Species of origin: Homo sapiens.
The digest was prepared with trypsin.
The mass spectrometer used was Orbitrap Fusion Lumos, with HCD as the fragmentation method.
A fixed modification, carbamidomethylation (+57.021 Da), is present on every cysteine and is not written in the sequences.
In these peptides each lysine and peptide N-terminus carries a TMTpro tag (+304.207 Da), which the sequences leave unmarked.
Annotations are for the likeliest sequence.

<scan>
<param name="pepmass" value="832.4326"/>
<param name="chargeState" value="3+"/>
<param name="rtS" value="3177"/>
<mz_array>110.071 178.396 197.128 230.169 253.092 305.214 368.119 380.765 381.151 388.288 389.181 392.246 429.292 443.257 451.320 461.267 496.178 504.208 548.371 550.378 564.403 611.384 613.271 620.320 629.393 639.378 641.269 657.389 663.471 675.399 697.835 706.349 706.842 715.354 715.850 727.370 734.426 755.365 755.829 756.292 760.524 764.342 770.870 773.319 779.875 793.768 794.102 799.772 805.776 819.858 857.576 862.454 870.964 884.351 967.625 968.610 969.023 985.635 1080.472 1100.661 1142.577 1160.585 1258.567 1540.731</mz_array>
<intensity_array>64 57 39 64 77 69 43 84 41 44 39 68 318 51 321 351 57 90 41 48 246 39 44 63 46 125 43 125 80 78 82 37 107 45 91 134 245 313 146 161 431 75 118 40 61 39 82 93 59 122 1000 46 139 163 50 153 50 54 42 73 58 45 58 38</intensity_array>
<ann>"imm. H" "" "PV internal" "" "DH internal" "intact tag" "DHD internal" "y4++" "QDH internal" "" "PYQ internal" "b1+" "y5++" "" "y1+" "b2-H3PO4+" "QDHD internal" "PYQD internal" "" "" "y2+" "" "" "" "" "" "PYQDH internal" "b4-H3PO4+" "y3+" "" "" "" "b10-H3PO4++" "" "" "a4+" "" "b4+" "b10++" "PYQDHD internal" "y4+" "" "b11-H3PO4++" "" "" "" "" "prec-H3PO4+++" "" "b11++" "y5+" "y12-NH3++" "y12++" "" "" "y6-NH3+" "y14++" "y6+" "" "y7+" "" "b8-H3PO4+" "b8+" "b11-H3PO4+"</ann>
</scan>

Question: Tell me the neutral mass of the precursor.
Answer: Subtract 1.00728 from the m/z and multiply the result by 3: 2494.276 Da.

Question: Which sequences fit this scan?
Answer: SS(ph)PVPYQDHDQPPVLK (0.98)